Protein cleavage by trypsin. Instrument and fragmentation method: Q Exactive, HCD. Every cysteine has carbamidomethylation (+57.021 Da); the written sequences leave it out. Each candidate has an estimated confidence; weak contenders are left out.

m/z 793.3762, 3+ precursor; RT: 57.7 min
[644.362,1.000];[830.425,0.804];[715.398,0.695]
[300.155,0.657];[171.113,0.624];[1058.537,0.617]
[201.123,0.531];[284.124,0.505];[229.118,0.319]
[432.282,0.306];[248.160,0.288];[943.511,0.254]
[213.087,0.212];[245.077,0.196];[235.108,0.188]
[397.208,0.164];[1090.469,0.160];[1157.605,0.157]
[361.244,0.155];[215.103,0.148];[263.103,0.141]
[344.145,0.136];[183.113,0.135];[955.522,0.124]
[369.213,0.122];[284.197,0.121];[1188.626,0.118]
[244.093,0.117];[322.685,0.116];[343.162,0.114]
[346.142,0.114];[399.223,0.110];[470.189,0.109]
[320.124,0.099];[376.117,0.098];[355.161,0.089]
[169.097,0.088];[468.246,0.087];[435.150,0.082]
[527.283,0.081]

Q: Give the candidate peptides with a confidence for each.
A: GLEVGADGFDEMVDLDAPDALTK, 99%

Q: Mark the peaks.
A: 644.36 y6 | 830.43 y8 | 715.40 y7 | 300.16 b3 | 171.11 b2 | 1058.54 y10 | 201.12 int. EV-CO | 284.12 int. DAP | 229.12 int. EV | 432.28 y4 | 248.16 y2 | 943.51 y9 | 213.09 int. PD | 245.08 int. DE | 235.11 int. FD-CO | 397.21 int. LDAP | 1090.47 b11 | 1157.61 y11 | 361.24 y3 | 215.10 int. VD | 263.10 int. FD | 344.15 int. DLD | 244.09 int. GAD | 322.69 y6++ | 343.16 int. VGAD | 346.14 int. MVD | 399.22 b4 | 320.12 int. DGF | 376.12 int. DEM | 355.16 int. APDA | 169.10 int. AP | 435.15 int. DGFD | 527.28 b6